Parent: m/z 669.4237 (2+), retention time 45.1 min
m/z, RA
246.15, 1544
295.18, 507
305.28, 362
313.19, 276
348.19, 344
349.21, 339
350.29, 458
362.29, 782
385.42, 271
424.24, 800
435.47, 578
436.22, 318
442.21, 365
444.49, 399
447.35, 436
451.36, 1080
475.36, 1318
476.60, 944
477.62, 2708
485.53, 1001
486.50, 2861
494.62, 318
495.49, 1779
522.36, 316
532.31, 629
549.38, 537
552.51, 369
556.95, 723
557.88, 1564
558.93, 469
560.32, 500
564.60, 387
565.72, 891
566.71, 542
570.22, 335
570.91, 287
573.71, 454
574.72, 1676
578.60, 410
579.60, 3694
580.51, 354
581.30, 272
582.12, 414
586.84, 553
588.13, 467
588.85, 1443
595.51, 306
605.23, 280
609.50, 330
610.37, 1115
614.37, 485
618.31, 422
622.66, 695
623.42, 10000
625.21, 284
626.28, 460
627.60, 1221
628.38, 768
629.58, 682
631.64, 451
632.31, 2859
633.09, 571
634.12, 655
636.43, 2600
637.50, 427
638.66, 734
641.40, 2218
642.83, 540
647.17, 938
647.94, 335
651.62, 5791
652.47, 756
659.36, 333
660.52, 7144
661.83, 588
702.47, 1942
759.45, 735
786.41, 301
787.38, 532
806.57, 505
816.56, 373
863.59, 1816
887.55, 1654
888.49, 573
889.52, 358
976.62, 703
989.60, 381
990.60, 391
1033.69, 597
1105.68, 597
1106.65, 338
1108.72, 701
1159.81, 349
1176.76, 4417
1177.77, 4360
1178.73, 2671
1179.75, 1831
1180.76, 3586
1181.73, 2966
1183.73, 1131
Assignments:
y1 +K(tmtpro): 451.36
y2 +Q: 579.60
y4 +QV: 806.57
y5 +G: 863.59
y6 +I: 976.62
b1 +(tmtpro)-G: 362.29
b2 +I: 475.36
b3 +G: 532.31
b5 +QV: 759.45
b6 +Q: 887.55
a2: 447.35
y2 iso1: 580.51
b6 iso1: 888.49
Sequence: (tmtpro)-GIGQVQK(tmtpro)
Match probability: 0.90
Competing matches: none close
Mass error: +0.3 ppm
Cleavages seen: 5 of 6
Order not shown by the fragments: Q4-V5

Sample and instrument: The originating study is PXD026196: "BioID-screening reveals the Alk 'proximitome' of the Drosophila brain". Species: Drosophila melanogaster. Experimental condition: material: larval brain; extract: streptavidin pull-down of biotinylated proteins. Protease: trypsin. The fragmentation method was CID, and the measurements were made on Orbitrap Fusion Lumos. Fragment masses are of low resolution, good to about 0.5 m/z.